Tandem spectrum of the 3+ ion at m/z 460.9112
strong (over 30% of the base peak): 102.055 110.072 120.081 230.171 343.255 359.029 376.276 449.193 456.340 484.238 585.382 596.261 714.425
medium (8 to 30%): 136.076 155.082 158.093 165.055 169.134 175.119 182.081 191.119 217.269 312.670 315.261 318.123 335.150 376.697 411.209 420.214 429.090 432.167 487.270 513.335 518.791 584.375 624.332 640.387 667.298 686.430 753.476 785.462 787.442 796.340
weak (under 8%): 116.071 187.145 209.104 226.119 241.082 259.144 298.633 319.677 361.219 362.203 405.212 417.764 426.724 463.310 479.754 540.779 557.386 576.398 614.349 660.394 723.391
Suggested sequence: [TMT6plex]-LLEEAFNC[Carbamidomethyl]R, very high, 99%
PTMs: a TMT 6/10/11-plex tag on the N-terminus and carbamidomethylation on C8
Formula: C57[13C]4H98N15[15N]O18S
Theoretical neutral mass: 1379.7070 Da
Bond coverage: 8 of 8
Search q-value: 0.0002
Source protein: Thimet oligopeptidase (Thop1, P24155)
Residues: 239-247
Observed mass: 1379.712 Da
Order not shown by the fragments: none
Fragment annotation:
mz,ion
102.055,Imm-E
120.081,Imm-F
158.093,y1-NH3
175.119,y1
230.171,cleaved tag
298.633,y4^2
315.261,a1
318.123,y2-NH3
335.150,y2
343.255,b1
432.167,y3-NH3
449.193,y3
456.340,b2
557.386,a3
585.382,b3
596.261,y4
667.298,y5
686.430,a4
714.425,b4
785.462,b5
796.340,y6

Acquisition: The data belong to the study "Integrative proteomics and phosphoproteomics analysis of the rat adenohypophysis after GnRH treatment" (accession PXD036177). The analysed material came from Rattus norvegicus. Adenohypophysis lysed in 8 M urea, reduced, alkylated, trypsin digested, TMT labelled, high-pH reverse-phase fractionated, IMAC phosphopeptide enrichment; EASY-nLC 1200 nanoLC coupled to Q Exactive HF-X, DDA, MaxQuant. The sample: material: adenohypophysis; multiplexed conditions: negative control and GnRH (gonadorelin) treated. The sample was digested using trypsin. Tandem mass spectra were obtained by HCD.